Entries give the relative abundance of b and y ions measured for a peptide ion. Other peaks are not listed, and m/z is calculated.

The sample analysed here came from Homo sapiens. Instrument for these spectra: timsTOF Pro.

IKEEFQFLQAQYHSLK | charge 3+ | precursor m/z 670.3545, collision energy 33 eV
371.229|34 "b3"
423.727|81 "y7 2+"
484.288|41 "y4"
500.271|53 "b4"
582.308|66 "b9 2+"
617.833|52 "y10 2+"
647.340|47 "b5"
647.351|73 "y5"
775.398|68 "b6"
775.410|40 "y6"
831.917|100 "b13 2+"
846.447|63 "y7"
884.439|74 "y14 2+"
922.467|61 "b7"
948.486|84 "y15 2+"
974.505|59 "y8"
1035.551|35 "b8"
1087.589|17 "y9"
1234.658|19 "y10"

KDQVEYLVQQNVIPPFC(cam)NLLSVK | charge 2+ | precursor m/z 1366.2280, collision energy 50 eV
763.362|67 "b6"
975.515|61 "b8"
1174.629|100 "y10"
1345.675|14 "b11"
1500.824|32 "y13"
1557.827|64 "b13"

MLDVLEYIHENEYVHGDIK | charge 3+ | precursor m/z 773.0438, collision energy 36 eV
360.159|16 "b3"
459.227|30 "b4"
569.304|100 "y5"
808.889|28 "y13 2+"
831.436|19 "y7"
873.410|34 "y14 2+"
929.952|20 "y15 2+"
943.443|19 "b15 2+"
960.479|22 "y8"
979.486|18 "y16 2+"
1037.000|25 "y17 2+"
1074.521|14 "y9"
1203.564|6 "y10"
1340.623|6 "y11"
1453.707|17 "y12"

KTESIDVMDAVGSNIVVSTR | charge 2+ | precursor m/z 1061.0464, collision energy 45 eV
276.167|70 "y2"
363.199|100 "y3"
446.225|66 "b4"
462.267|36 "y4"
559.309|51 "b5"
561.336|31 "y5"
674.336|93 "b6"
674.420|61 "y6"
773.404|48 "b7"
788.462|57 "y7"
875.495|56 "y8"
904.444|25 "b8"
932.516|60 "y9"
1019.471|30 "b9"
1031.584|51 "y10"
1090.509|46 "b10"
1102.621|45 "y11"
1189.577|36 "b11"
1217.648|32 "y12"
1246.598|31 "b12"
1348.689|39 "y13"
1447.757|22 "y14"
1562.784|28 "y15"

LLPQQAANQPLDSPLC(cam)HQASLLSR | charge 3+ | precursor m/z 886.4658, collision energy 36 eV
375.235|54 "y3"
575.351|38 "y5"
580.345|37 "b5"
646.388|50 "y6"
651.382|35 "b6"
742.370|74 "y13 2+"
847.438|40 "y15 2+"
911.467|68 "y16 2+"
942.475|51 "b17 2+"
964.521|38 "b9"
968.489|100 "y17 2+"
1039.526|98 "y19 2+"
1103.555|60 "y20 2+"
1216.111|67 "y22 2+"

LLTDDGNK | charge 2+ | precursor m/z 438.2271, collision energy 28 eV
227.175|41 "b2"
261.156|50 "y2"
318.177|62 "y3"
433.204|43 "y4"
548.231|16 "y5"
649.279|100 "y6"
762.363|69 "y7"

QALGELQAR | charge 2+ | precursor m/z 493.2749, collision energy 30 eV
370.208|61 "b4"
374.215|55 "y3"
487.299|33 "y4"
612.335|25 "b6"
616.341|30 "y5"
673.363|100 "y6"
786.447|38 "y7"
857.484|28 "y8"

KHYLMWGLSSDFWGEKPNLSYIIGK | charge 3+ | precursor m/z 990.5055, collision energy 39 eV
317.218|92 "y3"
542.309|74 "b4"
673.349|34 "b5"
733.350|77 "b12 2+"
826.446|68 "y14 2+"
859.428|100 "b6"
1004.578|57 "y9"
1089.017|81 "b18 2+"
1116.566|60 "b9"
1149.084|81 "y20 2+"
1189.075|68 "b20 2+"
1214.604|70 "y21 2+"
1261.715|40 "y11"
1318.625|50 "b11"
1383.691|55 "b23 2+"

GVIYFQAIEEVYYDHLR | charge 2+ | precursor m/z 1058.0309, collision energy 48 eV
270.181|64 "b3"
425.262|93 "y3"
433.245|87 "b4"
540.289|63 "y4"
580.313|53 "b5"
703.352|100 "y5"
779.409|71 "b7"
866.416|90 "y6"
1094.526|34 "y8"
1223.569|50 "y9"
1407.690|45 "y11"
1535.749|41 "y12"
1682.817|29 "y13"